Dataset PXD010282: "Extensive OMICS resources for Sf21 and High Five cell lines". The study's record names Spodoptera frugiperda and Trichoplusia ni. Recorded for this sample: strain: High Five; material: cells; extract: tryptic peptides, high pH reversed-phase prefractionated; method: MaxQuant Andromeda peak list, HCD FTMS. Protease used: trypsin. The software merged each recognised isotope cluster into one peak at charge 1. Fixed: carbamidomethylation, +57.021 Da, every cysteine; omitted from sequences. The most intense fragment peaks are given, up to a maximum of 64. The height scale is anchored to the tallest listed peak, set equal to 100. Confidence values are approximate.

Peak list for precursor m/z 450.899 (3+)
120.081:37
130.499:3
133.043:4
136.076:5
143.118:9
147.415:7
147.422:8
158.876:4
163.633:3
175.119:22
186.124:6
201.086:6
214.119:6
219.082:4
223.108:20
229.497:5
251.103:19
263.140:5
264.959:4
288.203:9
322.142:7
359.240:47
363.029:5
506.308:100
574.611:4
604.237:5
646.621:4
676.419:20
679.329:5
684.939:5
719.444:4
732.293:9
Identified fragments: y1 +R (175.12) | y2 +I (288.20) | y3 +A (359.24) | y4 +F (506.31) | y6 +GL (676.42) | b2 +NV (214.12) | b5 +CTE (604.24) | b7 +AG (732.29) | a2 (186.12) | internal EA (201.09) | F immonium (120.08) | C(cam) immonium (133.04)
Candidate: NVCTEAGLFAIR
Confidence: confident
PTMs: only the fixed ones
Molecular formula: C58H95N17O18S
Calculated monoisotopic mass: 1349.6762 Da
Matched intensity: 67%
Bond coverage: 8 of 11
Neutral mass: 1349.675 Da
Residues whose order the peaks leave open: N1-V2, C3-E5